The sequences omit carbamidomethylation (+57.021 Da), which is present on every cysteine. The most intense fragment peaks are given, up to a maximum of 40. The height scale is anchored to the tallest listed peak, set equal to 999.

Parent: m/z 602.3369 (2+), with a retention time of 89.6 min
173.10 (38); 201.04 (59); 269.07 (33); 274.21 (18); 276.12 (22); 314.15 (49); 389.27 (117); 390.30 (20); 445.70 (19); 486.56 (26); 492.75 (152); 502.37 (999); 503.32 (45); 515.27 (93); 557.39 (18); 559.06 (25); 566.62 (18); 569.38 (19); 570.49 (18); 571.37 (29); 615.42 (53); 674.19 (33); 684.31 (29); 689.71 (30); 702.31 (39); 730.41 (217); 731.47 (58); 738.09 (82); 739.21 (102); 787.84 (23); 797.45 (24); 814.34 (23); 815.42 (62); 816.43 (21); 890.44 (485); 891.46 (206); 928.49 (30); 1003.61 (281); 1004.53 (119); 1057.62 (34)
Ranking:
#1 SLICDIILEK, 99%
Theoretical neutral mass: 1202.6581 Da | Cleavages seen: 8 of 9 | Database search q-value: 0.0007 | Protein: GTPase Obg (obg, Q602A7) | Protein's organism: Mesomycoplasma hyopneumoniae
Ions assigned:
ion	m/z
y2	276.12
y3	389.27
y5	615.42
y6	730.41
y7	890.44
y8	1003.61
b2	201.04
b3	314.15
b6	702.31
b7	815.42
b8	928.49
b9	1057.62
b5-H2O	571.37
b6-H2O	684.31
b7-H2O	797.45
a2	173.10
y4 or y8++	502.37
y3 isotope	390.30
y6 isotope	731.47
b7 isotope	816.43
y7 isotope	891.46
y8 isotope	1004.53

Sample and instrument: Organisms in this study: Mesomycoplasma hyopneumoniae 232 and Mycoplasma feriruminatoris. Experimental condition: strain: 232; material: cells; medium: Hayflick medium without glucose with 0.5% sodium pyruvate; time: 48 h growth. Digestion of the proteins employed trypsin. Acquisition details: instrument LTQ Orbitrap Velos, fragmentation CID. Fragments were measured at unit resolution, so match them within 0.5 m/z.